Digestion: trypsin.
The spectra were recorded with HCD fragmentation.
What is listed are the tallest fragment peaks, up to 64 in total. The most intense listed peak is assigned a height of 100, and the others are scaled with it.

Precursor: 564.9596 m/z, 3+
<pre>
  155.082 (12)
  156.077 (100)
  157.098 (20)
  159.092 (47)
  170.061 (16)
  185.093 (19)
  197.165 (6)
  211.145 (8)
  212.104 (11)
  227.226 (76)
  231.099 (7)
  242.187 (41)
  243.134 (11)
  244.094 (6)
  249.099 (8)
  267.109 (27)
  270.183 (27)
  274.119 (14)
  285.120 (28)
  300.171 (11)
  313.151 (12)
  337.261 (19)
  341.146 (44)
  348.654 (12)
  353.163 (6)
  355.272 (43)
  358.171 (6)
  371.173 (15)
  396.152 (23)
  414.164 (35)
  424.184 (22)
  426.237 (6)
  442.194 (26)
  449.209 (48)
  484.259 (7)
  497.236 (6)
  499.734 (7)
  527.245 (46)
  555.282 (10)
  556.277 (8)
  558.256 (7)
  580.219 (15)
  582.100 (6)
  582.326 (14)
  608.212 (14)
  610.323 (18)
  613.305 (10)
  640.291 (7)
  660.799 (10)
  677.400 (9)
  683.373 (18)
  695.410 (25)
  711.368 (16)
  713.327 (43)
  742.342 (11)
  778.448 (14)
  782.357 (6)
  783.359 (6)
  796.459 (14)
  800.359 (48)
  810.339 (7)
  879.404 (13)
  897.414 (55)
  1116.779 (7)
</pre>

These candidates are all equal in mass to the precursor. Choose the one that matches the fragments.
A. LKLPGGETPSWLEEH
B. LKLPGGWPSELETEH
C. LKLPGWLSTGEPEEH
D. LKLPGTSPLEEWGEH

A, which is LKLPGGETPSWLEEH. Number of matched b and y ions: 13 for A, 4 for B, 6 for C and 4 for D.

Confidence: very high, 99%
Annotation: int PG 155.082; y1 156.077; int PS-CO 157.098; imm(W) 159.092; int PS 185.093; int LP 211.145; int PGG 212.104; int ET 231.099; b2 242.187; int LE 243.134; int GGE 244.094; y2-H2O 267.109; int SW 274.119; y2 285.120; int WL 300.171; b3-H2O 337.261; int PGGE 341.146; int PSW-H2O 353.163; b3 355.272; int PSW 371.173; y3-H2O 396.152; y3 414.164; int PGGET 442.194; y7²⁺ 449.209; int PSWL 484.259; y8²⁺ 499.734; y4 527.245; int WLEE 558.256; y12-H2O²⁺ 660.799; b7-H2O 677.400; b7 695.410; y5 713.327; int PSWLEE 742.342; b8-H2O 778.448; b8 796.459; y6 800.359; y7-H2O 879.404; y7 897.414